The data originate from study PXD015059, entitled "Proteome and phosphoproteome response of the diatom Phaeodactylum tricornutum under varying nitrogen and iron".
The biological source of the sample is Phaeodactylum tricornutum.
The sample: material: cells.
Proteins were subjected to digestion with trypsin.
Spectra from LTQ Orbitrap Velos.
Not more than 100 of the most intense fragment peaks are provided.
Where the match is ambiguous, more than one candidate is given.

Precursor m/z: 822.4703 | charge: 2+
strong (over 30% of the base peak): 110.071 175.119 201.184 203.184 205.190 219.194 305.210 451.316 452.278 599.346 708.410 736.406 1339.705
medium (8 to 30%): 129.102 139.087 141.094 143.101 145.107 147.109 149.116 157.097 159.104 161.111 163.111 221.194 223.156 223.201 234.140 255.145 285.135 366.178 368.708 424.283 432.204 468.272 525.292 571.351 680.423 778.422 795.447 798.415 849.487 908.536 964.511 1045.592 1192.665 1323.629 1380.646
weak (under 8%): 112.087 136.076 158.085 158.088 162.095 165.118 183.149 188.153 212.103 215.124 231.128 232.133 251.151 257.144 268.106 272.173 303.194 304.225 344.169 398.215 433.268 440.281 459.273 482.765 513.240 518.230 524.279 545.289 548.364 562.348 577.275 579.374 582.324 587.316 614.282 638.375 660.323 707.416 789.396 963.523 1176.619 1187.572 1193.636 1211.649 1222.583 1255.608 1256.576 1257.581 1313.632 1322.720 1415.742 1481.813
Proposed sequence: (+304.21)-FFHIDTQK(+304.21), 99%
Molecular formula: C63[13C]14H118N18[15N]2O19; Theoretical neutral mass: 1642.9293 Da; Precursor mass error: -1.9 ppm; Explained intensity: 39%; Taxon: Phaeodactylum tricornutum; Precursor neutral mass: 1642.926 Da; Residues the ladder does not order: none
Ions assigned:
451.316: y1
579.374: y2
680.423: y3
795.447: y4
908.536: y5
1045.592: y6
1192.665: y7
452.278: b1
599.346: b2
736.406: b3
849.487: b4
964.511: b5
482.765: b5 2+
1193.636: b7
562.348: y2-NH3
778.422: y4-NH3
524.279: b6-H2O 2+
424.283: a1
571.351: a2
708.410: a3
366.178: internal-HID
398.215: internal-FHI
513.240: internal-FHID
110.071: imm. H
305.210: tag ion